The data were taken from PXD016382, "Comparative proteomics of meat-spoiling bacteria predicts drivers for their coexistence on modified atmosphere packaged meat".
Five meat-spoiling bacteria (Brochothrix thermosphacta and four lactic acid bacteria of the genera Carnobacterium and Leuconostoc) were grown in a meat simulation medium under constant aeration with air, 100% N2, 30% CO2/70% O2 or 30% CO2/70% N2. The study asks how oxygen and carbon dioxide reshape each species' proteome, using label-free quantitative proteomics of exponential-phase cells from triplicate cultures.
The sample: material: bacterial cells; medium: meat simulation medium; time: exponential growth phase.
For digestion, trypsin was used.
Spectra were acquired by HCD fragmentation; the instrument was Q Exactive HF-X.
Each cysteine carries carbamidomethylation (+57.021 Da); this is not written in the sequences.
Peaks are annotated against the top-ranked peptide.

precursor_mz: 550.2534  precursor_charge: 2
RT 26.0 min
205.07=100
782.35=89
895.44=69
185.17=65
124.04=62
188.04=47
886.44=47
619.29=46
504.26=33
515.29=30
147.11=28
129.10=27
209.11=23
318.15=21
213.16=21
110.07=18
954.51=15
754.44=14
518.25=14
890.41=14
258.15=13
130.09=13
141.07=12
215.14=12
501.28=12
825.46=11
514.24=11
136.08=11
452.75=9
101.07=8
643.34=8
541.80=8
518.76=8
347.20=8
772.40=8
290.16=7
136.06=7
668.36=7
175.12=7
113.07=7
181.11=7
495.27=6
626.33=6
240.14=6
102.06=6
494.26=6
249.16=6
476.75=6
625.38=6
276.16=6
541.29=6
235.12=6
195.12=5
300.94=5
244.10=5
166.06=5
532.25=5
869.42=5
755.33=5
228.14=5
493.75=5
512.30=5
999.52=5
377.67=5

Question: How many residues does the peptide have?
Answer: The peptide is 9 residues long.

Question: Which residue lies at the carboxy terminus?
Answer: Arginine, symbol R.

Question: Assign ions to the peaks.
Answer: {"175.12": "y_1 +R", "504.26": "y_4 +SQN", "619.29": "y_5 +D", "782.35": "y_6 +Y", "895.44": "y_7 +I", "205.07": "b_2 +GM[Oxidation]", "318.15": "b_3 +I", "141.07": "b_2-CH4SO", "532.25": "b_5-CH4SO", "290.16": "a_3", "101.07": "imm(Q)", "136.08": "imm(Y)"}

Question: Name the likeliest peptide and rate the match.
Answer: GM[Oxidation]IYDSQNR (0.99)
Probable co-eluting peptide: VINEQPEAAK [z=2] - y_1 147.11, b_2 213.16, y_5 515.29, y_7 772.40, y_8 886.44, y_9 999.52